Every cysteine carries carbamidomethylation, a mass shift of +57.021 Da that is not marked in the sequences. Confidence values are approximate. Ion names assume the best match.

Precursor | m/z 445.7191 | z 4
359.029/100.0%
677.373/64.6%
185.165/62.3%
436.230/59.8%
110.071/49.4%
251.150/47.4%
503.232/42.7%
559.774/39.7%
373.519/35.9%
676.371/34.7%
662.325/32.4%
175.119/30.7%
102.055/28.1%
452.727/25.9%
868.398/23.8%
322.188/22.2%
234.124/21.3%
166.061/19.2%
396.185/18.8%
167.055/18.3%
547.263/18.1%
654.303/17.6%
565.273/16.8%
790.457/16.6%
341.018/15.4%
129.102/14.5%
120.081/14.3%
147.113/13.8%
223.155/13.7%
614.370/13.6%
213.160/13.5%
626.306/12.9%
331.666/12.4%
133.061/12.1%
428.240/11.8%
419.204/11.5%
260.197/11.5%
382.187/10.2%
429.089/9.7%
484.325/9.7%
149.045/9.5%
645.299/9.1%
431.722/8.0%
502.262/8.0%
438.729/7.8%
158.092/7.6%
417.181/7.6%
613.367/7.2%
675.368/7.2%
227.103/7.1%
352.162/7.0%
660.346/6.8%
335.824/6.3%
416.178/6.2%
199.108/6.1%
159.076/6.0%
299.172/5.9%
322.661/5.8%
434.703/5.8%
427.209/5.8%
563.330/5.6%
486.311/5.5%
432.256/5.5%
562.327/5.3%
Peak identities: 102.055 [immonium E]; 110.071 [immonium H]; 120.081 [immonium F]; 158.092 [y1-17]; 175.119 [y1]; 223.155 [a2]; 251.150 [b2]; 322.188 [y2]; 322.661 [y5-18^2]; 331.666 [y5^2]; 352.162 [int(HVD)]; 373.519 [b9^3]; 419.204 [y3-17]; 436.230 [y3]; 452.727 [b7^2]; 502.262 [b8^2]; 547.263 [y4-18]; 559.774 [b9^2]; 565.273 [y4]; 626.306 [a5]; 645.299 [y5-17]; 654.303 [b5]; 662.325 [y5]
Candidates:
* LHCDKLHVDPENFR (confidence 0.99)
Modifications: only the fixed ones; Elemental formula: C77H118N24O23S; Calculated mass: 1778.8522 Da; Share of listed intensity explained: 44%; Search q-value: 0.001; Measured neutral mass: 1778.847 Da

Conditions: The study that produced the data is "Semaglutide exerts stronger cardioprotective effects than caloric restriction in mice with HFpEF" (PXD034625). Source organism: Mus musculus. The sample: material: blood plasma. Peptides were generated by digestion with trypsin. Fragmentation technique: HCD.